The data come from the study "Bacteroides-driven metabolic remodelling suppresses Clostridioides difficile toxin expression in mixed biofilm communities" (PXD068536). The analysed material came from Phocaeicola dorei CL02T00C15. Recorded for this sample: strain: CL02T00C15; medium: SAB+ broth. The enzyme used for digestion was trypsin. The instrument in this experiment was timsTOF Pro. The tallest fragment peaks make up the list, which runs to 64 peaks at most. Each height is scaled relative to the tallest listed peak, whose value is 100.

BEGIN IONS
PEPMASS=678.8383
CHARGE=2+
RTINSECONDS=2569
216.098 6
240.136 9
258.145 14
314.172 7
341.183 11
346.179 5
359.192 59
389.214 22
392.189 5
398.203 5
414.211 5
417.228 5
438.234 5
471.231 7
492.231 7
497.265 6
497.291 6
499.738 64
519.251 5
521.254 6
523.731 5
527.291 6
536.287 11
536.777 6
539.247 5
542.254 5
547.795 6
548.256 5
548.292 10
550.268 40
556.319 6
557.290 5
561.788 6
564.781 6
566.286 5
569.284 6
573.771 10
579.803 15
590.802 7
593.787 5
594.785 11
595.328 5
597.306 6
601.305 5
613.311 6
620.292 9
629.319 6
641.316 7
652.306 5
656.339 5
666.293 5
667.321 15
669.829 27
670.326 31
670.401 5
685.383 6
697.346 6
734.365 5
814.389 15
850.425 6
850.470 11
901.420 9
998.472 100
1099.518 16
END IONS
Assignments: 389.21 -> y3+ +NQK; 536.29 -> y4+ +F; 667.32 -> y5+ +M; 814.39 -> y6+ +F; 901.42 -> y7+ +S; 998.47 -> y8+ +P; 499.74 -> y8++; 1099.52 -> y9+ +T; 550.27 -> y9++; 258.15 -> b3+ +GTV; 359.19 -> b4+ +T; 519.25 -> y4-NH3+; 590.80 -> y10-H2O++; 641.32 -> y11-H2O++; 240.14 -> b3-H2O+; 341.18 -> b4-H2O+; 438.23 -> b5-H2O+; 669.83 -> precursor-H2O++; 670.33 -> precursor-NH3++
What it could be:
1) GTVTPSFMFNQK (confidence 0.99)
Molecular formula: C61H93N15O18S; Theoretical neutral mass: 1355.6544 Da; Precursor mass error: +5.7 ppm; Backbone bonds with an ion: 7 of 11; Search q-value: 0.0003; Measured neutral mass: 1355.662 Da